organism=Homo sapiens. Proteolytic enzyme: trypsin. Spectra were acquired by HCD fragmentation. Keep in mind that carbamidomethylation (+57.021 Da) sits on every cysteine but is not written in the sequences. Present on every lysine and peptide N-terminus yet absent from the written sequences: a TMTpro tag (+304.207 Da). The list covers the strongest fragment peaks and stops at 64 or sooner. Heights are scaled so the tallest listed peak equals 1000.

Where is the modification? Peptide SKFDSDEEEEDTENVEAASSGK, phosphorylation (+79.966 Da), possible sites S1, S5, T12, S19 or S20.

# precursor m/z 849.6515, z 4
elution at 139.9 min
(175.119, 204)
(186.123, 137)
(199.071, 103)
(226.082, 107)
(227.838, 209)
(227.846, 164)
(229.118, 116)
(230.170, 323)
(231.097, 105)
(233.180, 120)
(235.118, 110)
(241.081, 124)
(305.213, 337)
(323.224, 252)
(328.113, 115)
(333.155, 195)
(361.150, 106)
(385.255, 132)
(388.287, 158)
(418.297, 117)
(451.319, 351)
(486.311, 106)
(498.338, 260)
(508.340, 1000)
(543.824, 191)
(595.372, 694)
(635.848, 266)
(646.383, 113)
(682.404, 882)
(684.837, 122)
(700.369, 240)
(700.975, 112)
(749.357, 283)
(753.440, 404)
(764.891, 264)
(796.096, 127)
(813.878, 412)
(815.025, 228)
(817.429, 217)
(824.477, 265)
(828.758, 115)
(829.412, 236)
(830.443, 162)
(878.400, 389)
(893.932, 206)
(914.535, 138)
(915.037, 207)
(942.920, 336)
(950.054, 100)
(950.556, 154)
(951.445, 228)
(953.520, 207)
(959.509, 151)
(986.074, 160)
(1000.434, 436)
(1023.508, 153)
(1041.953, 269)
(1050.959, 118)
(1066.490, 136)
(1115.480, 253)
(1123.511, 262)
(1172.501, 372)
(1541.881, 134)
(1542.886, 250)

ion(s): b3^2 at 486.311 and b4^2 at 543.824 | fits: S5 | does not fit: S1. ion(s): b8^2 at 813.878, b9^2 at 878.400 and b11^2 at 1000.434 | fits: S5 | does not fit: T12. Supporting ion data: y4 at 682.404, b8^2 at 813.878 and b11^2 at 1000.434. Fit: S5, not S19. The site is S5, that is, SKFDS[Phospho]DEEEEDTENVEAASSGK.

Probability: 0.95
Peak identities:
- 229.118: internal VE
- 231.097: internal TE
- 305.213: tag ion
- 451.319: y1
- 486.311: b3^2
- 508.340: y2
- 543.824: b4^2
- 595.372: y3
- 635.848: b6-H3PO4^2
- 682.404: y4
- 684.837: b6^2
- 700.369: b7-H3PO4^2
- 749.357: b7^2
- 753.440: y5
- 764.891: b8-H3PO4^2
- 813.878: b8^2
- 824.477: y6
- 829.412: b9-H3PO4^2
- 878.400: b9^2
- 893.932: b10-H3PO4^2
- 942.920: b10^2
- 951.445: b11-H3PO4^2
- 953.520: y7
- 1000.434: b11^2
- 1041.953: b12-H2O^2
- 1050.959: b12^2
- 1066.490: b13-H3PO4^2
- 1115.480: b13^2
- 1123.511: b14-H3PO4^2
- 1172.501: b14^2